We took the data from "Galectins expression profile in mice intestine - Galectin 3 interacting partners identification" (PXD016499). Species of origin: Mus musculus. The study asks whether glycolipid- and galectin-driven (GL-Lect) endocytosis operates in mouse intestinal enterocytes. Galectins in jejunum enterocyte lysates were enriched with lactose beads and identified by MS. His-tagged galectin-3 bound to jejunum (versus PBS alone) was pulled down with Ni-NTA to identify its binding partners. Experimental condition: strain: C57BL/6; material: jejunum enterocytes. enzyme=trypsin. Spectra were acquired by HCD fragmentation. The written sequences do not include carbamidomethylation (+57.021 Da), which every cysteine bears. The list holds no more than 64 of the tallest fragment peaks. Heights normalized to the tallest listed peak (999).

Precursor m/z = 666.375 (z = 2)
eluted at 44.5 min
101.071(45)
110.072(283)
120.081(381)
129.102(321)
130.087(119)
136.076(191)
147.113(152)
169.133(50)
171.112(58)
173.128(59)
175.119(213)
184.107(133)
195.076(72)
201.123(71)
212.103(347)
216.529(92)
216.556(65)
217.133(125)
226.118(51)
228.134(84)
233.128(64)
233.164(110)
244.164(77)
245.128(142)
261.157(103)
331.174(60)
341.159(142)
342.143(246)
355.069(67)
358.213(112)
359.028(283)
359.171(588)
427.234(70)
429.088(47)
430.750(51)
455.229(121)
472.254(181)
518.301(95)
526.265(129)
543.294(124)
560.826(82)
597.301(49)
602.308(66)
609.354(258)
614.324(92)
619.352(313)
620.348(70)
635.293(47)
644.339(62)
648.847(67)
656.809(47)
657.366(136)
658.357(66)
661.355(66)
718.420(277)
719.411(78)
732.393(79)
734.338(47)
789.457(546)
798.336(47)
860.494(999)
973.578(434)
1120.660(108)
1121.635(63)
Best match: NPFLAAVTTNRK (99%)
Modified residues: none; Elemental formula: C59H98N18O17; Calculated mass: 1330.7357 Da; Intensity explained: 71%; Organism: Mus musculus; Precursor neutral mass: 1330.735 Da
Assigned peaks: {"y1": 147.113, "y4": 518.301, "y5": 619.352, "y6": 718.420, "y7": 789.457, "y8": 860.494, "y8^2": 430.750, "y9": 973.578, "y10^2": 560.826, "y11^2": 609.354, "b2": 212.103, "b3": 359.171, "b4": 472.254, "b5": 543.294, "b6": 614.324, "y1-H2O": 129.102, "y1-NH3": 130.087, "b2-NH3": 195.076, "b3-H2O": 341.159, "b3-NH3": 342.143, "b4-NH3": 455.229, "b5-NH3": 526.265, "b6-NH3": 597.301, "a2": 184.107, "a3": 331.174, "precursor-H2O^2": 657.366, "int(AV)": 171.112, "int(VT-CO)": 173.128, "int(VT)": 201.123, "int(PF-CO)": 217.133, "int(PF)": 245.128, "int(PFL)": 358.213, "imm. F": 120.081}